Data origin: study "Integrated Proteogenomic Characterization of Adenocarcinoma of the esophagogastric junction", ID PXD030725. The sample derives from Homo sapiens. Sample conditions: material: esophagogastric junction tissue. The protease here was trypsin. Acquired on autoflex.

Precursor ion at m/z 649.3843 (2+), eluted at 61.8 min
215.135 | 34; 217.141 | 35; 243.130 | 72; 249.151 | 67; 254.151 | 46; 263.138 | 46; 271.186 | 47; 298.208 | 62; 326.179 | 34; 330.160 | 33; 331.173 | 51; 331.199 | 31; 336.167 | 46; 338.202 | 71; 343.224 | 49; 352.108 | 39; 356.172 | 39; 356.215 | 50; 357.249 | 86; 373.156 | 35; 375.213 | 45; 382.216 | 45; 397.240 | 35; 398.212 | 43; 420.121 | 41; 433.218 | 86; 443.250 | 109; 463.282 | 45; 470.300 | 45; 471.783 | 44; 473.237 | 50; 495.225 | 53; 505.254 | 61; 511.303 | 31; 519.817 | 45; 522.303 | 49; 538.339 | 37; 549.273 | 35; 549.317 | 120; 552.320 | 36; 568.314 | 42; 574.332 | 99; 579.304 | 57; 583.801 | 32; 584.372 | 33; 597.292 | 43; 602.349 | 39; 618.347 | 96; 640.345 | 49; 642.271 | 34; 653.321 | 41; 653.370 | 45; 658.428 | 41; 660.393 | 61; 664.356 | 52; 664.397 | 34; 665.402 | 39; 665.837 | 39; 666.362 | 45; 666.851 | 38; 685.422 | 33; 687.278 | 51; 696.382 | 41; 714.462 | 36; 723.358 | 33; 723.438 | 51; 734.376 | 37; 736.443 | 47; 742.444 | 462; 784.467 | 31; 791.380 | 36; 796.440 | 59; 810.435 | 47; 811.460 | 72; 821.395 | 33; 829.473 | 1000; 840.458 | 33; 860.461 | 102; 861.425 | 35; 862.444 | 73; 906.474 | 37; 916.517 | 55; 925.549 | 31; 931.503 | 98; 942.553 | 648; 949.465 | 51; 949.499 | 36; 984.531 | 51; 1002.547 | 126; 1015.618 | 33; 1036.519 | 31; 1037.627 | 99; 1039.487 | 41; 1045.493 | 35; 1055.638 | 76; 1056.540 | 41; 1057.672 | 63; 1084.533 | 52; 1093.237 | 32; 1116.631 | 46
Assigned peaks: y3 +PIK at 357.249, y5 +LN at 584.372, y6 +T at 685.422, y7 +G at 742.444, y8 +S at 829.473, y9 +L at 942.553, y9²⁺ at 471.783, y10 +I at 1055.638, b2 +EL at 243.130, b3 +I at 356.215, y8-H2O at 811.460, y10-H2O at 1037.627, y10-NH3²⁺ at 519.817, b3-H2O at 338.202, b7-H2O at 696.382, a2 at 215.135
Suggested sequence: ELILSGTLNPIK
Match probability: 99%
Modifications: none
Error: -8.7 ppm
Explained intensity: 41%
Backbone bonds with an ion: 7 of 11
Order taken from the database: E1-L2, L8-N9, P10-K12